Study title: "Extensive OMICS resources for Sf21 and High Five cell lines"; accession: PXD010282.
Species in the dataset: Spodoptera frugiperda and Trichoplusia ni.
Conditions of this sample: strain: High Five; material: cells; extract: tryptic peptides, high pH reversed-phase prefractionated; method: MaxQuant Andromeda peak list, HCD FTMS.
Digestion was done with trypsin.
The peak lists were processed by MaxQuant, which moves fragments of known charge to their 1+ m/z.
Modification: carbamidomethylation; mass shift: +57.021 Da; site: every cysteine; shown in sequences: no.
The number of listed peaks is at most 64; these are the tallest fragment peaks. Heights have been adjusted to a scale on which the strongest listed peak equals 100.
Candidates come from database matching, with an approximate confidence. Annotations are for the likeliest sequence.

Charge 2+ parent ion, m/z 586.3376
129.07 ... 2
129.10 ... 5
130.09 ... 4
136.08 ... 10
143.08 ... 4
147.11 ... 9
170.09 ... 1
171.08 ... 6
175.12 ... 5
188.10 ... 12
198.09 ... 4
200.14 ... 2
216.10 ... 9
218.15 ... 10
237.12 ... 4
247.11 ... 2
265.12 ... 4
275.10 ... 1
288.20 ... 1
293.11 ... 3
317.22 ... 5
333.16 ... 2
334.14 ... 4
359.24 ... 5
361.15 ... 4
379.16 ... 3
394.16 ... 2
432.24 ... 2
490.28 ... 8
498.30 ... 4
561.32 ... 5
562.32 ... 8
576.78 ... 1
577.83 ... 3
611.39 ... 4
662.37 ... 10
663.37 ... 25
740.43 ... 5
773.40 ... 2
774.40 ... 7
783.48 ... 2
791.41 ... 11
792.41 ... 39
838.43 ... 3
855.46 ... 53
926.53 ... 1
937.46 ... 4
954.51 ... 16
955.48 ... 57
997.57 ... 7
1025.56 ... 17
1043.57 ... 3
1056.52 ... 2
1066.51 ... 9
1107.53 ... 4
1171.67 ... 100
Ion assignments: 147.11 y1 +K, 218.15 y2 +A, 317.22 y3 +V, 432.24 y4 +D, 498.30 b4, 611.39 b5 +L, 740.43 b6 +E, 855.46 b7 +D, 1025.56 b9 +VA, 129.10 y1-H2O, 130.09 y1-NH3, 200.14 y2-H2O, 838.43 b7-NH3, 997.57 a9, 1171.67 p
Suggested sequence: RLVELEDVAK, 50%; or RLVEIEDVAK, 50%
Measured neutral mass: 1170.661 Da